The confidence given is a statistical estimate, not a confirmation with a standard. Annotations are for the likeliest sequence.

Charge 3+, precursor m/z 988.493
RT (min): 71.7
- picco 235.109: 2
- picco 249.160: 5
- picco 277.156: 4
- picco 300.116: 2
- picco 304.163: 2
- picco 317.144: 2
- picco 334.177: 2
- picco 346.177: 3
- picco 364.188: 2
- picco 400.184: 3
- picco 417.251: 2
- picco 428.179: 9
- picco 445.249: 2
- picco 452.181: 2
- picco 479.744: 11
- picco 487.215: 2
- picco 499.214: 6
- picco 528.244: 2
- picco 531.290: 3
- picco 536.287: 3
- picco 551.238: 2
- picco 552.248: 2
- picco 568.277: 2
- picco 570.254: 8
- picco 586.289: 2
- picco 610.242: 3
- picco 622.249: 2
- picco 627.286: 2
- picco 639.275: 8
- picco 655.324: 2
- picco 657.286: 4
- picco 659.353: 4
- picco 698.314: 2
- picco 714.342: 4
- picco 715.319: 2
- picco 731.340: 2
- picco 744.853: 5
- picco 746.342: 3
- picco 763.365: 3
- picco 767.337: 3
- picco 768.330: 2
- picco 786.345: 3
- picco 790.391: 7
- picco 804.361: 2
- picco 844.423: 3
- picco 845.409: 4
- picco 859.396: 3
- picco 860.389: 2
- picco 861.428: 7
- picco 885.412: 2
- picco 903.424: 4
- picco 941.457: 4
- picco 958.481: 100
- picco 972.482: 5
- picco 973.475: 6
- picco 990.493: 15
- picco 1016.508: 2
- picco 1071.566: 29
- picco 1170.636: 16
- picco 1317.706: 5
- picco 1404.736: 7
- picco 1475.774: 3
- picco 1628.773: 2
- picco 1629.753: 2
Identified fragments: 304.163 = y2, 417.251 = y3, 531.290 = y4, 659.353 = y5, 790.391 = y6, 861.428 = y7, 958.481 = y8, 479.744 = y8++, 1071.566 = y9, 536.287 = y9++, 1170.636 = y10, 1317.706 = y11, 1404.736 = y12, 1475.774 = y13, 277.156 = b2, 364.188 = b3, 763.365 = b7, 990.493 = b9, 941.457 = y8-NH3, 346.177 = b3-H2O, 445.249 = b4-H2O, 746.342 = b7-NH3, 844.423 = b8-H2O, 845.409 = b8-NH3, 972.482 = b9-H2O, 973.475 = b9-NH3, 1628.773 = b16-H2O, 1629.753 = b16-NH3, 249.160 = a2, 235.109 = int(SF), 334.177 = int(SFV), 400.184 = int(VGNE), 428.179 = int(QPSD), 499.214 = int(PSDQA), 570.254 = int(PSDQAA), 655.324 = int(PAMQNI)
Likeliest peptide: YISVGNEVQPSDQAASFVLPAMQNIER
Posterior probability: 0.99
Modified residues: none | Elemental formula: C129H203N35O43S | Monoisotopic mass: 2962.4495 Da | Backbone bonds with an ion: 16 of 26 | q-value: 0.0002 | Residues whose order the peaks leave open: Y1-I2, V4-E7, V8-Q9, P10-A14, E26-R27

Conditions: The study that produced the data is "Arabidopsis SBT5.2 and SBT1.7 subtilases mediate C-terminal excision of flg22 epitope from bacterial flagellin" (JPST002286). Recorded for this sample: organism: Arabidopsis thaliana; strain: Columbia; material: submerged culture medium; genotype: wild type; medium: B5 liquid medium with 1% sucrose; extract: Lys-C/trypsin digest. Digested with trypsin. Instrument used: Q Exactive. Fragmentation used: HCD.